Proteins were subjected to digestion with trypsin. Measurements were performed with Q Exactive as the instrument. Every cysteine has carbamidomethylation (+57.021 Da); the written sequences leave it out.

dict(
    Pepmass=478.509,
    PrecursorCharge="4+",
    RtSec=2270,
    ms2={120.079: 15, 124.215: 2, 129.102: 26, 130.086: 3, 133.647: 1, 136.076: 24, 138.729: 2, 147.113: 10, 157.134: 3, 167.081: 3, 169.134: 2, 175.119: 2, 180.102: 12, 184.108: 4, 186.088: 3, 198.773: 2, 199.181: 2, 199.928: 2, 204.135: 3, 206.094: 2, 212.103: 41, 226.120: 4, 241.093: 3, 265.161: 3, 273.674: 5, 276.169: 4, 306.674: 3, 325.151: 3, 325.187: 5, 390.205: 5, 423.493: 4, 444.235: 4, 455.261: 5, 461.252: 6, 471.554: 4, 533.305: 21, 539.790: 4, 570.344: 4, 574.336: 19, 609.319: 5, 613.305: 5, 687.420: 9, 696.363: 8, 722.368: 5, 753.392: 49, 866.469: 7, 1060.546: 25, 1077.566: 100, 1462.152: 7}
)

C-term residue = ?
Lysine (K)

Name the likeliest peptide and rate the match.
1. FKGQILM[+15.9949]PNIGYGSNKK (prob. 99%)

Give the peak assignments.
- 120.079: F immonium
- 129.102: y1-H2O
- 130.086: y1-NH3
- 136.076: Y immonium
- 147.113: y1
- 184.108: internal PN-CO
- 186.088: internal GQ
- 212.103: internal PN
- 276.169: b2
- 325.187: internal PNI
- 461.252: b4
- 533.305: y5
- 574.336: b5
- 687.420: b6
- 696.363: y6
- 753.392: y7
- 866.469: y8
- 1060.546: y10-NH3
- 1077.566: y10